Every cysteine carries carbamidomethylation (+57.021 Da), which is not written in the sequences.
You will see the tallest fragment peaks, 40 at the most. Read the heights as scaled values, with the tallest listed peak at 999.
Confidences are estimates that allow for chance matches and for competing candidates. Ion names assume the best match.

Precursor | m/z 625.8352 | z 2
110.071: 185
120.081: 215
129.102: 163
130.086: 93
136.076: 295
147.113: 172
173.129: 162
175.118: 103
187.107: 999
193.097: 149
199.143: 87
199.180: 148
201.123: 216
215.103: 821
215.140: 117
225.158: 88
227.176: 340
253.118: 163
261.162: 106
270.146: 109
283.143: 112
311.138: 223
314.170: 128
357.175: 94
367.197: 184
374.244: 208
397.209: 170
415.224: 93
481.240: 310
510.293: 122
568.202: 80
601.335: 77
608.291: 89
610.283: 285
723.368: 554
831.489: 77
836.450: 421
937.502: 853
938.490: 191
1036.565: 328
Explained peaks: y1 147.113 | y3 367.197 | y4 481.240 | y5 610.283 | y6 723.368 | y7 836.450 | y8 937.502 | y9 1036.565 | b2 215.103 | b3 314.170 | y1-H2O 129.102 | y1-NH3 130.086 | b4-H2O 397.209 | b5-H2O 510.293 | a2 187.107 | internal VT-CO 173.129 | internal VV 199.143 | internal LL-CO 199.180 | internal VT 201.123 | internal TL 215.140 | internal LL 227.176 | internal LEN 357.175 | Y immonium 136.076
Candidate: DVVTLLENYGK (tentative, 60%) or DVTVLLENYGK (speculative, 15%) or something unlisted (speculative, 25%)
The order of two neighbouring residues is in doubt.

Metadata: The sample: run type: standard. Method used for fragmentation: HCD. Material: synthetic peptides.